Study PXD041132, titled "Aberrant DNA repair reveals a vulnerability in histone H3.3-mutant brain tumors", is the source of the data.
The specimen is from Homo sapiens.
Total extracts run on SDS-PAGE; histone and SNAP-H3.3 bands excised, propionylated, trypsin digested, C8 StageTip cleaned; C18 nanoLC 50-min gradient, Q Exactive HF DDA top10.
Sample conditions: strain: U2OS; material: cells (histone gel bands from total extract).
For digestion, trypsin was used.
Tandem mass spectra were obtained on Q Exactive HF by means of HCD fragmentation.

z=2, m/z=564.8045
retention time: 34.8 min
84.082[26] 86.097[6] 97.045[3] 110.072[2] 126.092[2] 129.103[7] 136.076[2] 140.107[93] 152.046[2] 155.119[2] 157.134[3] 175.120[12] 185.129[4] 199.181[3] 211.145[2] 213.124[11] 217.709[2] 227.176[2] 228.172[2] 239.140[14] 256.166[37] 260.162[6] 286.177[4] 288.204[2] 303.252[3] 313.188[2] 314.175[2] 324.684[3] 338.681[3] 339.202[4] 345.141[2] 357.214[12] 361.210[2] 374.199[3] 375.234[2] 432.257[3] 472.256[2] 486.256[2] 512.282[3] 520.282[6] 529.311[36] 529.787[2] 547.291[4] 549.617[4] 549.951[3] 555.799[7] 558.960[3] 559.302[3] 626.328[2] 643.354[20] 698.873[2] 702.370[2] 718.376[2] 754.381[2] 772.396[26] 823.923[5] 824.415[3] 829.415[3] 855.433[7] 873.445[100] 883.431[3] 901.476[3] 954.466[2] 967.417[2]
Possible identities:
- AK[Propionyl]TENPGSIR	good, 90%
Modifications: propionylation on K2; Formula: C47H81N15O17; Error: +0.9 ppm; Intensity explained: 57%; Bond coverage: 8 of 9; Species: Homo sapiens; Observed mass: 1127.594 Da; Stretches of unproven order: A1-K2
Matched peaks: y1 = 175.120; y2 = 288.204; y3 = 375.234; y4 = 432.257; y5 = 529.311; y6 = 643.354; y7 = 772.396; y8 = 873.445; b2 = 256.166; b3 = 357.214; b4 = 486.256; b7 = 754.381; y5-NH3 = 512.282; y6-NH3 = 626.328; y8-H2O = 855.433; y9-H2O++ = 520.282; b2-NH3 = 239.140; b3-H2O = 339.202; a2 = 228.172; precursor-H2O++ = 555.799; int. K[Propionyl]T = 286.177; int. TEN = 345.141; immonium L/I = 86.097